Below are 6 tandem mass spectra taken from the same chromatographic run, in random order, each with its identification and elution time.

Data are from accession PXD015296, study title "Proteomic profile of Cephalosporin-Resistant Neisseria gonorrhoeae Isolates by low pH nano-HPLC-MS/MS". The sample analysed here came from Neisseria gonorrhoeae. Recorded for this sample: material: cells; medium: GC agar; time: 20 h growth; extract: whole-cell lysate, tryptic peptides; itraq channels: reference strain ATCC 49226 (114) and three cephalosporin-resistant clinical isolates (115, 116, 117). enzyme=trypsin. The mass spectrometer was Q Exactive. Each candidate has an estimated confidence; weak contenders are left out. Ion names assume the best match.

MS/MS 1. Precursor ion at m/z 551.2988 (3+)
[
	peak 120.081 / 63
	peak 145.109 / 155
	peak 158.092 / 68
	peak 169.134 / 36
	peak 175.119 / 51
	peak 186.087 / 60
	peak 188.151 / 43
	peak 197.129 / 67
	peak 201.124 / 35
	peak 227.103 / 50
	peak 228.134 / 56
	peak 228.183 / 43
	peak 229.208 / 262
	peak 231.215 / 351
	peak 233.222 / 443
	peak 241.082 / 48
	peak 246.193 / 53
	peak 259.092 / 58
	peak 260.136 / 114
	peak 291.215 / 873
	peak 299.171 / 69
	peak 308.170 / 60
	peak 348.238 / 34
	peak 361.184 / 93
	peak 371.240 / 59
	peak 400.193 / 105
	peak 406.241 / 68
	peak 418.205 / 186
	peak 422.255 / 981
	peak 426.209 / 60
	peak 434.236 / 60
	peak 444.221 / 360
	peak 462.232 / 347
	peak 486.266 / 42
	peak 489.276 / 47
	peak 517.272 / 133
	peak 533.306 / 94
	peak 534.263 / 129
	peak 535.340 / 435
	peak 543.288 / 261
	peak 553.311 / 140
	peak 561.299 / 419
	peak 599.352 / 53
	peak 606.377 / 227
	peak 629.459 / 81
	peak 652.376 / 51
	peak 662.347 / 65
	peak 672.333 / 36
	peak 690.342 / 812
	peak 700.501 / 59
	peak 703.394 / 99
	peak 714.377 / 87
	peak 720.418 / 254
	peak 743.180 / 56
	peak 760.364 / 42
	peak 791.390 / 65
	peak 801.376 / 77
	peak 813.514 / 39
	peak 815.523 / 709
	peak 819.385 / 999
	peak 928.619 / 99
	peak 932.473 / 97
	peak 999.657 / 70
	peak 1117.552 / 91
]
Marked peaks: whole tag = 145.109; internal NA-28 = 158.092; internal NA = 186.087; internal TV = 201.124; internal IN = 228.134; internal EE-18 = 241.082; internal EE = 259.092; b(1) = 260.136; y(1) = 291.215; internal INA = 299.171; b(2) = 361.184; y(2) = 422.255; a(3) = 434.236; b(3)-18 = 444.221; b(3) = 462.232; a(4) = 533.306; y(3) = 535.340; b(4)-18 = 543.288; b(4) = 561.299; y(4) = 606.377; a(5) = 662.347; b(5)-18 = 672.333; b(5) = 690.342; y(5)-17 = 703.394; y(5) = 720.418; a(6) = 791.390; b(6)-18 = 801.376; b(6) = 819.385; b(7) = 932.473; b(9) = 1117.552
Ranked matches: {"[iTRAQ4plex]-DTTVEEINALMK[iTRAQ4plex]": "very high, 99%"}
tR = 73.2 min

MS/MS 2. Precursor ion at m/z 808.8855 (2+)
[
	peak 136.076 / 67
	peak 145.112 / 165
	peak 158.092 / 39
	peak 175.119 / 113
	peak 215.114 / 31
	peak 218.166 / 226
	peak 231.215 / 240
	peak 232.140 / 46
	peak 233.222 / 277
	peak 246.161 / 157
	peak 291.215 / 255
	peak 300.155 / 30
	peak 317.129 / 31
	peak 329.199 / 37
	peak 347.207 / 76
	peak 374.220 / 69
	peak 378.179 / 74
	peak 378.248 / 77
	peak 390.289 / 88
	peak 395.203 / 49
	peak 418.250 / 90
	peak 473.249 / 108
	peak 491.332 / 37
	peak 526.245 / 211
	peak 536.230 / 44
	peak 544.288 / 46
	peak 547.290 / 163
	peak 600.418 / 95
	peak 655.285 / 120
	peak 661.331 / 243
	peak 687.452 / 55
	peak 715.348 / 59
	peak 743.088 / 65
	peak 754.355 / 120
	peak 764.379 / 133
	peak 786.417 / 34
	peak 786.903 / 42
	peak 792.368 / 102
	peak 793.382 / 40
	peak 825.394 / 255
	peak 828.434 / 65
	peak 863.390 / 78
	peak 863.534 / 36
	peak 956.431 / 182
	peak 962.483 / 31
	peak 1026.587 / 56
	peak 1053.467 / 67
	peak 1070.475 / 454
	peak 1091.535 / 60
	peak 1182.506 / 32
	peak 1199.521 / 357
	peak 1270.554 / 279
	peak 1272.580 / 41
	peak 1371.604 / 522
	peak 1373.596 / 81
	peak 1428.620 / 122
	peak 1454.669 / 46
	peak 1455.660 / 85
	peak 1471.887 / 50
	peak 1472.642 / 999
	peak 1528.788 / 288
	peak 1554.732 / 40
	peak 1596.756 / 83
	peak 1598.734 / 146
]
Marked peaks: imm Y = 136.076; y(1)-17 = 158.092; y(1) = 175.119; y(2)-17 = 215.114; a(1) = 218.166; y(2) = 232.140; b(1) = 246.161; internal AVE = 300.155; internal NMA = 317.129; b(2)-18 = 329.199; b(2) = 347.207; y(3)-17 = 378.179; y(3) = 395.203; y(4) = 526.245; b(4) = 547.290; y(5) = 655.285; b(5) = 661.331; y(6) = 754.355; b(6) = 792.368; y(7) = 825.394; y(8) = 956.431; b(8) = 962.483; y(9) = 1070.475; y(10)-17 = 1182.506; y(10) = 1199.521; y(11) = 1270.554; y(12) = 1371.604
Ranked matches: {"[iTRAQ4plex]-TTAENMAVEMYGR": "high, 90%"}
tR = 57.6 min

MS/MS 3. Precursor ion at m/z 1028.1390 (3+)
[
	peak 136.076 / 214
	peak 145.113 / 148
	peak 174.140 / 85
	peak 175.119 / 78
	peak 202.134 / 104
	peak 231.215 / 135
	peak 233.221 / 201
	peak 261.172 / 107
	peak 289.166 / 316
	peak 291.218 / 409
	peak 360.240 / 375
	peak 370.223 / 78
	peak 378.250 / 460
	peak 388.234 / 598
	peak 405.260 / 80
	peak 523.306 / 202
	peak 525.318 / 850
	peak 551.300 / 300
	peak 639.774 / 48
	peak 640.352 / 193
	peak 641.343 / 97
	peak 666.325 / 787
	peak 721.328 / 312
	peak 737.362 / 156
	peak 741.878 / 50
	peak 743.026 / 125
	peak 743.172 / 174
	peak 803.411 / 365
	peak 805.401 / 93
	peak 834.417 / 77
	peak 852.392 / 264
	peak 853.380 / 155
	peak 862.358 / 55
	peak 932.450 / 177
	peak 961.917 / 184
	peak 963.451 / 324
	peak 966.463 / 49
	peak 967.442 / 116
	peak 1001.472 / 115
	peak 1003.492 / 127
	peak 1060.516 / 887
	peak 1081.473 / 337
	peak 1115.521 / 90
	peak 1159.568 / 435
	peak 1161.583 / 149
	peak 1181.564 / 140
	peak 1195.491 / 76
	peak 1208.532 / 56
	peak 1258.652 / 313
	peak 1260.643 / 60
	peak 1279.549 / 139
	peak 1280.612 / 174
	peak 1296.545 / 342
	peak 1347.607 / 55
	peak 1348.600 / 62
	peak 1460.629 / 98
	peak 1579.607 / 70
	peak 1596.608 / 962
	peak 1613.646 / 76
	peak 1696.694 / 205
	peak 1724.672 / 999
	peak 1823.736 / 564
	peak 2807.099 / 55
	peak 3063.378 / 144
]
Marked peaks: imm Y = 136.076; a(1) = 174.140; b(1) = 202.134; a(2) = 261.172; b(2) = 289.166; y(1) = 291.218; a(3) = 360.240; b(3)-18 = 370.223; y(2) = 378.250; b(3) = 388.234; a(4) = 523.306; y(3) = 525.318; b(4) = 551.300; y(4) = 640.352; b(5) = 666.325; b(6) = 737.362; y(5) = 803.411; b(7) = 852.392; y(6) = 932.450; y(7) = 1003.492; y(8) = 1060.516; y(9) = 1159.568; y(10) = 1258.652; b(22)^2 = 1279.549
Ranked matches: {"[iTRAQ4plex]-GSVYDADHDNTYDQVVVGAEYDFSK[iTRAQ4plex]": "very high, 99%"}
tR = 84.7 min

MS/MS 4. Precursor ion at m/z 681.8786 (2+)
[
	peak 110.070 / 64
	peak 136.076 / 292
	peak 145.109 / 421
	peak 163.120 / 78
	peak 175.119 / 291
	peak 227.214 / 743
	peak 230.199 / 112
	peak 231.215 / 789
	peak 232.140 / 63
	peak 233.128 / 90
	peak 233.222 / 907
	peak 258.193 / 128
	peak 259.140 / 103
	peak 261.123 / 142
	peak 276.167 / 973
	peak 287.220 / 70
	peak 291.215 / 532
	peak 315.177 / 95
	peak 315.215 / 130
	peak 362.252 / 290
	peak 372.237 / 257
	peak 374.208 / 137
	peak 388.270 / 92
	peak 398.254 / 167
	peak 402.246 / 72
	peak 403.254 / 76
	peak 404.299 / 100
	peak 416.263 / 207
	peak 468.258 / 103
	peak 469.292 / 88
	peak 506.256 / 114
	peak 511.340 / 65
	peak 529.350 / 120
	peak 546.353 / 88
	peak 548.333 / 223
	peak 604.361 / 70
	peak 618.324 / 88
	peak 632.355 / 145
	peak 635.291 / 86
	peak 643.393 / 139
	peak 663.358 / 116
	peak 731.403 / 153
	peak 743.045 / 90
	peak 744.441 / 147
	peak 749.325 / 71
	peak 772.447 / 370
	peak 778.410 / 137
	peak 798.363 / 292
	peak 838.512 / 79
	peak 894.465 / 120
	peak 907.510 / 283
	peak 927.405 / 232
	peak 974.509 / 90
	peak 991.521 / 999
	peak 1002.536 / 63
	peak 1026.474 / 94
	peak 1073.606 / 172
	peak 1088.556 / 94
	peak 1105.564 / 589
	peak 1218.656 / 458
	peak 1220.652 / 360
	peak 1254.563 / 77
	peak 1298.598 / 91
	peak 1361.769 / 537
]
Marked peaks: imm Y = 136.076; whole tag = 145.109; y(1) = 175.119; a(1) = 230.199; b(1) = 258.193; y(2)-17 = 259.140; y(2) = 276.167; b(2) = 372.237; internal PYL = 374.208; b(3) = 469.292; a(4) = 604.361; y(5) = 618.324; b(4) = 632.355; y(6) = 731.403; y(7) = 894.465; y(8) = 991.521; y(9) = 1105.564
Ranked matches: {"[iTRAQ4plex]-LNPYLINDTR": "very high, 99%"}
tR = 58.3 min

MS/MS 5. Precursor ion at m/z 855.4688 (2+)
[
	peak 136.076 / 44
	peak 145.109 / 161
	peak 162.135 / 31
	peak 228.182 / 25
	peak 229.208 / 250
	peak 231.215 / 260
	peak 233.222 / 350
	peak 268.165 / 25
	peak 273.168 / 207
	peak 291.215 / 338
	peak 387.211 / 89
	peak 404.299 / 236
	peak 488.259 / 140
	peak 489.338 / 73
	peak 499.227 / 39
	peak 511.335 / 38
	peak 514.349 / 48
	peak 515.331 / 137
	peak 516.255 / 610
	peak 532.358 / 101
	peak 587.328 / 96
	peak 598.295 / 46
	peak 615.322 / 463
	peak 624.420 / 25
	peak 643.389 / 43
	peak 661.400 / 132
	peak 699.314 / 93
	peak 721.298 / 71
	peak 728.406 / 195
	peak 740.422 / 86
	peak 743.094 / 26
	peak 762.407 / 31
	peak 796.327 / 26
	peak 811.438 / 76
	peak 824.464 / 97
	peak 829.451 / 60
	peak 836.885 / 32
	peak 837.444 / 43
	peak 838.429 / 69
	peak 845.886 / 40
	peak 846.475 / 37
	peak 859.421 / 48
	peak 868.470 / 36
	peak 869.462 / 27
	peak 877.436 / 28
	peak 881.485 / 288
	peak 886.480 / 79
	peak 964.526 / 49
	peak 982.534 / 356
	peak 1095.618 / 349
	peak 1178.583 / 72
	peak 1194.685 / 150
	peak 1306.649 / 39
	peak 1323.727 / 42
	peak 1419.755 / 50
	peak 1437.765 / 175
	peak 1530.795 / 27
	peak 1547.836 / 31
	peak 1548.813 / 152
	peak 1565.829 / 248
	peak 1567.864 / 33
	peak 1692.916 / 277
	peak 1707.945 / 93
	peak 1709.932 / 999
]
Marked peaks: imm Y = 136.076; whole tag = 145.109; b(1) = 273.168; y(1) = 291.215; b(2) = 387.211; y(2) = 404.299; a(3) = 488.259; b(3)-17 = 499.227; y(3)-18 = 514.349; y(3)-17 = 515.331; b(3) = 516.255; y(3) = 532.358; a(4) = 587.328; b(4)-17 = 598.295; b(4) = 615.322; y(4)-18 = 643.389; y(4) = 661.400; b(5) = 728.406; b(6)-18 = 811.438; y(5) = 824.464; b(6) = 829.451; b(7)-18 = 868.470; y(6) = 881.485; b(7) = 886.480; y(7)-18 = 964.526; y(7) = 982.534; y(8) = 1095.618; b(9) = 1178.583; y(9) = 1194.685; b(10) = 1306.649; y(10) = 1323.727; y(11)-18 = 1419.755; y(11) = 1437.765; p = 1709.932
Ranked matches: {"[iTRAQ4plex]-QNEVLTGYEQLK[iTRAQ4plex]": "very high, 99%"}
tR = 59.1 min

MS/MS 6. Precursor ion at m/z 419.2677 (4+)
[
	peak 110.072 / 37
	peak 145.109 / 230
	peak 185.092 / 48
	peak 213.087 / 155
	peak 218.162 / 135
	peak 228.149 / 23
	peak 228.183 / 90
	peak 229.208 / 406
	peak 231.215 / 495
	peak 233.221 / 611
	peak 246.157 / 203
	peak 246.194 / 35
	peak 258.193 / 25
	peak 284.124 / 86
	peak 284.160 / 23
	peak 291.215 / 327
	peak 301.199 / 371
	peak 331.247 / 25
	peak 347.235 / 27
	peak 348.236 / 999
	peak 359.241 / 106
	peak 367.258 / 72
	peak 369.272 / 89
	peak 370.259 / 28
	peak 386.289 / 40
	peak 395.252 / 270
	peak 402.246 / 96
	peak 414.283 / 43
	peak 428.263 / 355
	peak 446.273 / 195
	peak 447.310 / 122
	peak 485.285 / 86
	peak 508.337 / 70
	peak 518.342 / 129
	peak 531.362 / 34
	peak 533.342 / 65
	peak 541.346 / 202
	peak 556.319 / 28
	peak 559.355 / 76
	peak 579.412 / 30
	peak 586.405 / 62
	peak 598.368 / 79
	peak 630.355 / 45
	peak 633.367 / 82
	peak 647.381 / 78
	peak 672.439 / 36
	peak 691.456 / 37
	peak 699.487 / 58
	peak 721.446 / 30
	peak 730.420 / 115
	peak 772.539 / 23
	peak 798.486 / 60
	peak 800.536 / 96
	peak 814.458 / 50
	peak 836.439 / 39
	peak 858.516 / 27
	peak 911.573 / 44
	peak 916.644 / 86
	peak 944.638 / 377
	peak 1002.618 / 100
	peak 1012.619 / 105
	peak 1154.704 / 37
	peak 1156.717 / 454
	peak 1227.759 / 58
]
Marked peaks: whole tag = 145.109; internal PD-28 = 185.092; internal PD = 213.087; a(1) = 218.162; b(1) = 246.157; internal PDA = 284.124; y(1) = 291.215; a(2) = 331.247; y(2) = 348.236; b(2) = 359.241; internal K[iTRAQ4plex]P = 370.259; internal IK[iTRAQ4plex] = 386.289; b(3)-18 = 428.263; b(3) = 446.273; internal K[iTRAQ4plex]PD = 485.285; y(4) = 518.342; a(4) = 531.362; b(4)-18 = 541.346; internal K[iTRAQ4plex]PDA = 556.319; b(4) = 559.355; internal SIIK[iTRAQ4plex] = 586.405; internal IK[iTRAQ4plex]PD = 598.368; y(5) = 633.367; b(5) = 672.439; y(6) = 730.420; a(6) = 916.644; b(6) = 944.638; y(7) = 1002.618; b(8) = 1156.717; b(9) = 1227.759
Ranked matches: {"[iTRAQ4plex]-TISIIK[iTRAQ4plex]PDAVGK[iTRAQ4plex]": "very high, 99%"}
Apparently also in the isolation window: [iTRAQ4plex]-IHIVNLEK[iTRAQ4plex] (3+, m/z 418.60): b(2) = 395.252; b(3) = 508.337; y(3) = 533.342; y(4) = 647.381; b(5) = 721.446
tR = 49.6 min